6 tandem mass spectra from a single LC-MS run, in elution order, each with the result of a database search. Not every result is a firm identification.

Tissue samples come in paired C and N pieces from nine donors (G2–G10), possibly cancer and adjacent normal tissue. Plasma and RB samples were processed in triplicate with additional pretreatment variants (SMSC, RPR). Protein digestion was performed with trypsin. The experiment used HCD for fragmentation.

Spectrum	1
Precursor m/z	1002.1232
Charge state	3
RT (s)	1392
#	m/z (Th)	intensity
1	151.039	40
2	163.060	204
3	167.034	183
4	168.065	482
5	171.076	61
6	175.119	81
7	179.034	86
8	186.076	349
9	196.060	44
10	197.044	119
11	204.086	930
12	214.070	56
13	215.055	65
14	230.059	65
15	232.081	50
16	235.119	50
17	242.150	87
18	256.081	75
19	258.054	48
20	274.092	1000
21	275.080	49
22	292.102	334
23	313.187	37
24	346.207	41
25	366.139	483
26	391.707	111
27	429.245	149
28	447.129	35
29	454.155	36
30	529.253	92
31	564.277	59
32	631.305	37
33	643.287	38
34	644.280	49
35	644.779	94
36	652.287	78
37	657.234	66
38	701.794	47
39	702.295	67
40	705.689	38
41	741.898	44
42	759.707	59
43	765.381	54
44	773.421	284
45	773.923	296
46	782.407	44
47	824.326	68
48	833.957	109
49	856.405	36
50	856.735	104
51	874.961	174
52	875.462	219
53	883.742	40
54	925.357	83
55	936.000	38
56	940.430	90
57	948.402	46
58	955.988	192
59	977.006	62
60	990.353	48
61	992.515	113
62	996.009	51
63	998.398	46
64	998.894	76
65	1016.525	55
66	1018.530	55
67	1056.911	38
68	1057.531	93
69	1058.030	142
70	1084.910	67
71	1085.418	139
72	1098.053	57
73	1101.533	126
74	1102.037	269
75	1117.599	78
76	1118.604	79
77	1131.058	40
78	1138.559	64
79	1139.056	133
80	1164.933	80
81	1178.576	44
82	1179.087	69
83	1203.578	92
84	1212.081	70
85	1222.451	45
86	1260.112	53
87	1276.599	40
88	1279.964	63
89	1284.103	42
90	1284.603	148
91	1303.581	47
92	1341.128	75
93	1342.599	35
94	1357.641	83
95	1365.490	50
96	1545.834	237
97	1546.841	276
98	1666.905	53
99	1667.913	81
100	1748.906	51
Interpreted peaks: nothing assigned
Plausible peptides: no confident match
Neutral mass: 3003.348 Da

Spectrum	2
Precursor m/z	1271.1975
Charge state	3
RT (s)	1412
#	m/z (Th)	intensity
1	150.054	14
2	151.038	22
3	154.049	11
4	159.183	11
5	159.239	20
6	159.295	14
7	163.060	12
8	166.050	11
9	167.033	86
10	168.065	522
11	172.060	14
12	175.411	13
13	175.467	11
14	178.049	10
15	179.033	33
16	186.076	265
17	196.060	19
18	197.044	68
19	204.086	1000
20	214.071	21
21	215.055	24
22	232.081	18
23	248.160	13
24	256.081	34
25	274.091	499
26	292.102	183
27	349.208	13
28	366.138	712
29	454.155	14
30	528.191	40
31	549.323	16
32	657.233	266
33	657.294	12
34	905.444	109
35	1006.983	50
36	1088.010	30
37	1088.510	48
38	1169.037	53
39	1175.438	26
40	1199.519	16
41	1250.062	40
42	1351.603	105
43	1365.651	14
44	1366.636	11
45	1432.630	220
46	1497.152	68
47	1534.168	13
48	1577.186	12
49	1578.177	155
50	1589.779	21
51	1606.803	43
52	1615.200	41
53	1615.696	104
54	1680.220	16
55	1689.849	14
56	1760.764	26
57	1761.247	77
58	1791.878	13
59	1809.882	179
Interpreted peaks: HexNAc-2H2O oxonium = 168.065 | HexNAc-H2O oxonium = 186.076 | HexNAc oxonium = 204.086 | y2 = 248.160 | NeuAc-H2O oxonium = 274.091 | NeuAc oxonium = 292.102 | y3 = 349.208 | HexHexNAc oxonium = 366.138 | Hex2HexNAc oxonium = 528.191 | y5 = 549.323 | HexHexNAcNeuAc oxonium = 657.233 | b6 = 657.294 | Y1++ = 905.444 | Y2++ = 1006.983 | Y3++ = 1088.010 | Y3++ M+1 = 1088.510 | Y4++ = 1169.037 | Y5++ = 1250.062 | Y0 = 1606.803 | Y1 = 1809.882
Plausible peptides:
#1 FVEGSHN[+2204.7724]STVSLTTK [90%]
Chemical formula: C153H247N25O86 | Share of listed intensity explained: 74% | Bond coverage: 4 of 14 | Neutral mass: 3810.571 Da | Order not fixed by the main ion series: F1-H6, N7-V10, S11-L12, T14-K15

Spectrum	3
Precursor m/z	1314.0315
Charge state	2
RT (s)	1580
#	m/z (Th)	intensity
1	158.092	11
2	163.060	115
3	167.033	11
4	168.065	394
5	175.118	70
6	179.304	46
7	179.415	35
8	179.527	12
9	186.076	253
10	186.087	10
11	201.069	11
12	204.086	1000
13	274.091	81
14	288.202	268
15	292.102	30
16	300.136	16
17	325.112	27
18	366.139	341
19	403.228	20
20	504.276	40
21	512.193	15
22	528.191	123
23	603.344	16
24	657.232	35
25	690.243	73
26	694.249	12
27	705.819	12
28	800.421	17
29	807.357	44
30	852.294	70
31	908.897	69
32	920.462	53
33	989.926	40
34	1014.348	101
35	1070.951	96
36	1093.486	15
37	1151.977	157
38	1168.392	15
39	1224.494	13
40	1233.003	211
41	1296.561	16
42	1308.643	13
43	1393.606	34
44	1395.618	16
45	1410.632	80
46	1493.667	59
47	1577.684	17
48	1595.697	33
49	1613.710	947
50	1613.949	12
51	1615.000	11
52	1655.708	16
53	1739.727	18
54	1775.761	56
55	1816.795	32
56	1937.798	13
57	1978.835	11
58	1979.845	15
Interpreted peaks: y1-NH3 = 158.092 | HexNAc-2H2O oxonium = 168.065 | y1 = 175.118 | HexNAc-H2O oxonium = 186.076 | b2-H2O = 201.069 | HexNAc oxonium = 204.086 | y2 = 288.202 | b3-H2O = 300.136 | HexHexNAc oxonium = 366.139 | y3 = 403.228 | y4 = 504.276 | Hex2HexNAc oxonium = 528.191 | y5 = 603.344 | b6 = 694.249 | Y0++ = 705.819 | Y1++ = 807.357 | Y2++ = 908.897 | Y3++ = 989.926 | Y4++ = 1070.951 | y9 = 1093.486 | Y5++ = 1151.977 | Y0 = 1410.632 | Y1 = 1613.710 | Y2 = 1816.795 | Y3 = 1978.835 | Y3 M+1 = 1979.845
Plausible peptides:
#1 MSVC[+57.0215]TDNVTDLR plus an N-glycan near 1216 Da; its composition is open [90%]
Neutral mass: 2626.048 Da

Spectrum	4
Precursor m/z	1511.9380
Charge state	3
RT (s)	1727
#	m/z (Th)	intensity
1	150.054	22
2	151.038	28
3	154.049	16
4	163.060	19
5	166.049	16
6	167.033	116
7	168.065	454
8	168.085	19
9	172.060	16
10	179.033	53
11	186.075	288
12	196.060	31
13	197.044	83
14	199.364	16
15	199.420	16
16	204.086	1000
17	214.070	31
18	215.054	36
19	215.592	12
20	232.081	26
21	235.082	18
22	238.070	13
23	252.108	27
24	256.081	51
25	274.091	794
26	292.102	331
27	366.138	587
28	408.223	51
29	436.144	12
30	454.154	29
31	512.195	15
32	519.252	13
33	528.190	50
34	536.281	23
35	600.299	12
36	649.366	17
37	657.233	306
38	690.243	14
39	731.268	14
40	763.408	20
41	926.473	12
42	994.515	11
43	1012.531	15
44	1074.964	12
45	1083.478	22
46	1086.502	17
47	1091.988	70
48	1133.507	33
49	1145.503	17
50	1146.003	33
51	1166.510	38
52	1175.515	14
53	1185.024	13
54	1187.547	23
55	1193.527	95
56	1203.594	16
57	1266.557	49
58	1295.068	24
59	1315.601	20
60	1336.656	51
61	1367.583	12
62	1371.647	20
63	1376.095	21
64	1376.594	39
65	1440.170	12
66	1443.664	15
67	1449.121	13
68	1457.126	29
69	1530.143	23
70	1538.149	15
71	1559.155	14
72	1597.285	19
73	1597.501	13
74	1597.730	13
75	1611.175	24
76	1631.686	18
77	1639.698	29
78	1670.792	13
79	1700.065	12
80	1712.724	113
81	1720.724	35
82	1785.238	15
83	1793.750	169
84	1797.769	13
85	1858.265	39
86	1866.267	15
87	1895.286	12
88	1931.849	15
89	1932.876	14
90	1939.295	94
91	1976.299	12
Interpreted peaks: HexNAc-2H2O oxonium = 168.065 | HexNAc-H2O oxonium = 186.075 | HexNAc oxonium = 204.086 | b2-NH3 = 235.082 | b2 = 252.108 | NeuAc-H2O oxonium = 274.091 | NeuAc oxonium = 292.102 | HexHexNAc oxonium = 366.138 | y4 = 408.223 | HexHexNAcFuc oxonium = 512.195 | y5-NH3 = 519.252 | Hex2HexNAc oxonium = 528.190 | y5 = 536.281 | y6 = 649.366 | HexHexNAcNeuAc oxonium = 657.233 | y7 = 763.408 | y8 = 926.473 | y9 = 1086.502 | Y0++ = 1091.988 | y10 = 1187.547 | Y1++ = 1193.527 | Y1+Fuc++ = 1266.557 | Y2++ = 1295.068 | y11 = 1315.601 | Y3++ = 1376.095 | Y3++ M+1 = 1376.594 | y12 = 1443.664 | Y4++ = 1457.126 | Y5++ = 1538.149 | y14 = 1670.792
Plausible peptides:
#1 N[+2350.8304]HTC[+57.0215]NLQQTC[+57.0215]YNLQGGFK [90%]
Chemical formula: C181H285N35O95S2 | Share of listed intensity explained: 72% | Bond coverage: 11 of 17 | Neutral mass: 4532.792 Da | Order not fixed by the main ion series: N1-H2, T3-C4, N5-L6, G15-K18

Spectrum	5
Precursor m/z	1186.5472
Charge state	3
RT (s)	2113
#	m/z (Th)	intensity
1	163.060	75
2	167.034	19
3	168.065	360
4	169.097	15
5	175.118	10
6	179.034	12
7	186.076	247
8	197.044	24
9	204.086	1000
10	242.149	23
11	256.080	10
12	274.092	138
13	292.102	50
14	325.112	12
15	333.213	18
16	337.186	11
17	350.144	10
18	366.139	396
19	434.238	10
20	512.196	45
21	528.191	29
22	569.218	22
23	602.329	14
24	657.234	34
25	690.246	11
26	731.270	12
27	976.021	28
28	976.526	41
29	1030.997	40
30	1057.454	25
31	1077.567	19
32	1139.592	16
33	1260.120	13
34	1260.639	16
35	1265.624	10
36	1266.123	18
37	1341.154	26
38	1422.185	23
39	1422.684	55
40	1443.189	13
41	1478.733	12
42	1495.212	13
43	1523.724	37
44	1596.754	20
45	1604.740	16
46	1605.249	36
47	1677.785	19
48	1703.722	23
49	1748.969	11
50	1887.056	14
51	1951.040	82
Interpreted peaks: nothing assigned
Plausible peptides: none found
Neutral mass: 3556.620 Da

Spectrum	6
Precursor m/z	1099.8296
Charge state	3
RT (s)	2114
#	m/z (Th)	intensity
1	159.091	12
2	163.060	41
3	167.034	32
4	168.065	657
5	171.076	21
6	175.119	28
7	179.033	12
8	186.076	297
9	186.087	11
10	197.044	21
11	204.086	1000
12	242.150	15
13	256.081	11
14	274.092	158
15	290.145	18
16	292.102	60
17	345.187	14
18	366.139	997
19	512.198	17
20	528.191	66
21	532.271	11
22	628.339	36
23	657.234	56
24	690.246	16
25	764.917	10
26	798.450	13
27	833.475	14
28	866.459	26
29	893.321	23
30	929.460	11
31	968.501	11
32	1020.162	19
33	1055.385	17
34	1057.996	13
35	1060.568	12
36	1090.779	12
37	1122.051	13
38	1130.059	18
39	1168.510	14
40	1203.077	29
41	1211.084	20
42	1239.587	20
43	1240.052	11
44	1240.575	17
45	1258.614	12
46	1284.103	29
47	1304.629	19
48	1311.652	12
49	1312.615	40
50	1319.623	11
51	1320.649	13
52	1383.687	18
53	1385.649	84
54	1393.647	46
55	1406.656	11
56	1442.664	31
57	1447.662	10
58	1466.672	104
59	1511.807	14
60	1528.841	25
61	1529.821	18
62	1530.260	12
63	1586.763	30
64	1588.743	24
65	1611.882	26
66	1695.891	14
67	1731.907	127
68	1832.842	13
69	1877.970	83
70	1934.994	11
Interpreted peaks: HexNAc-2H2O oxonium = 168.065 | y1 = 175.119 | HexNAc-H2O oxonium = 186.076 | HexNAc oxonium = 204.086 | b3 = 242.150 | y2 = 290.145 | HexHexNAc oxonium = 366.139 | HexHexNAcFuc oxonium = 512.198 | Hex2HexNAc oxonium = 528.191 | y4 = 532.271 | Y0++ = 764.917 | y9 = 1060.568 | Y4++ = 1130.059 | Y5++ = 1211.084 | Y0 = 1528.841 | Y1 = 1731.907 | Y1+Fuc = 1877.970 | Y2 = 1934.994
Plausible peptides:
#1 LGALNSSLQLLEDR carrying about 1769 Da of N-glycan of unsettled composition [90%]
Neutral mass: 3296.467 Da